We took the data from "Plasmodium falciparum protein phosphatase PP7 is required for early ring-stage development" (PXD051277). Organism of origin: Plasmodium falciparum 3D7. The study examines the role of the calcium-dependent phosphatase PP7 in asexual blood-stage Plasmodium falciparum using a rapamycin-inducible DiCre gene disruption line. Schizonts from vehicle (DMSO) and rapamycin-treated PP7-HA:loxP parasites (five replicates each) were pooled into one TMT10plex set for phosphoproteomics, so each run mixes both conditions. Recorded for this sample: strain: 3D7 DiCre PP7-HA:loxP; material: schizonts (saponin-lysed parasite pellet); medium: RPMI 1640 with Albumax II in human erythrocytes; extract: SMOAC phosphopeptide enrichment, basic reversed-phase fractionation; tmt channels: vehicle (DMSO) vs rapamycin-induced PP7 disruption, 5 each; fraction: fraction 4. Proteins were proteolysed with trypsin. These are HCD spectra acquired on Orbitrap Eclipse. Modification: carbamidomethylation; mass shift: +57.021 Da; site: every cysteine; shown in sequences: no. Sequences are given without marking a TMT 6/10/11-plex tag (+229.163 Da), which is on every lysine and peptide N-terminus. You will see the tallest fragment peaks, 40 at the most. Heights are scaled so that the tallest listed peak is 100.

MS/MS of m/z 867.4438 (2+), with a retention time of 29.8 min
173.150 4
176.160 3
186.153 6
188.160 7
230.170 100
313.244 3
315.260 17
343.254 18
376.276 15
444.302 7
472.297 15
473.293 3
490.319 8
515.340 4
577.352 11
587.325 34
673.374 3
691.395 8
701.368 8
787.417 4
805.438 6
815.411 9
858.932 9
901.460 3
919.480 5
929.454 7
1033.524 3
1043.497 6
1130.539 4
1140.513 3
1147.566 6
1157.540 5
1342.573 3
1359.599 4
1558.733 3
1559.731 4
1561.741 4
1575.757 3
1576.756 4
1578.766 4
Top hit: LEDNNNNNSNK
Estimated probability: 99%
Also possible: none
Modifications: only the fixed ones | Elemental formula: C64[13C]8H118N20[15N]2O27 | Calculated monoisotopic mass: 1732.8746 Da | Mass error: -0.9 ppm | Explained intensity: 85% | Cleavages seen: 10 of 10 | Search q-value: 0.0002 | Protein's organism: Plasmodium falciparum | Measured neutral mass: 1732.873 Da
Identified fragments: {"376.276": "y1", "490.319": "y2", "577.352": "y3", "691.395": "y4", "805.438": "y5", "919.480": "y6", "1033.524": "y7", "1147.566": "y8", "343.254": "b1", "472.297": "b2", "587.325": "b3", "701.368": "b4", "815.411": "b5", "929.454": "b6", "1043.497": "b7", "1157.540": "b8", "473.293": "y2-NH3", "1130.539": "y8-NH3", "1140.513": "b8-NH3", "315.260": "a1", "444.302": "a2", "673.374": "a4", "787.417": "a5", "901.460": "a6", "858.932": "prec-NH3²⁺", "230.170": "intact tag"}